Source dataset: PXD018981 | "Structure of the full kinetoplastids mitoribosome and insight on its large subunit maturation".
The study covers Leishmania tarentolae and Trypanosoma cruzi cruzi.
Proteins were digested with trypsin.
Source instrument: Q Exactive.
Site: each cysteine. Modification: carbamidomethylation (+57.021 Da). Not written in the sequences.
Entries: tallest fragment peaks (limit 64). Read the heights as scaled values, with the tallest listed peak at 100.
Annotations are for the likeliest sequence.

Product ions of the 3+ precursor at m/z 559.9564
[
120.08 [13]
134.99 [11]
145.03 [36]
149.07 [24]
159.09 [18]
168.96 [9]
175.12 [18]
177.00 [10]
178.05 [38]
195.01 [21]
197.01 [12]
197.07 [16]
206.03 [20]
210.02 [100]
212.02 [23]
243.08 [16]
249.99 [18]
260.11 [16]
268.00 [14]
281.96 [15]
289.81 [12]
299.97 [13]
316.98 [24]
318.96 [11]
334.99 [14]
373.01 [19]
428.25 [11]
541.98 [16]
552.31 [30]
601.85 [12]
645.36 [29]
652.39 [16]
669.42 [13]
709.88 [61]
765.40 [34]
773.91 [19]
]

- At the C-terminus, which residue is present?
  R, arginine.

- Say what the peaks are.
    175.12 y1
  669.42 y6
  428.25 y7²⁺
  552.31 y9²⁺
  601.85 y10²⁺
  645.36 y11²⁺
  709.88 y12²⁺
  773.91 y13²⁺
  260.11 b2
  652.39 y6-NH3
  765.40 y13-NH3²⁺
  243.08 b2-NH3
  120.08 F immonium
  159.09 W immonium

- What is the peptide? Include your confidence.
  MQESVTFWPLGARR
Posterior probability: 0.99

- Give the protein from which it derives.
  Uncharacterized protein (ECC02_005785, A0A7J6Y3F9, Trypanosoma cruzi), residues 612 to 625; number of other genes with the same peptide: 1.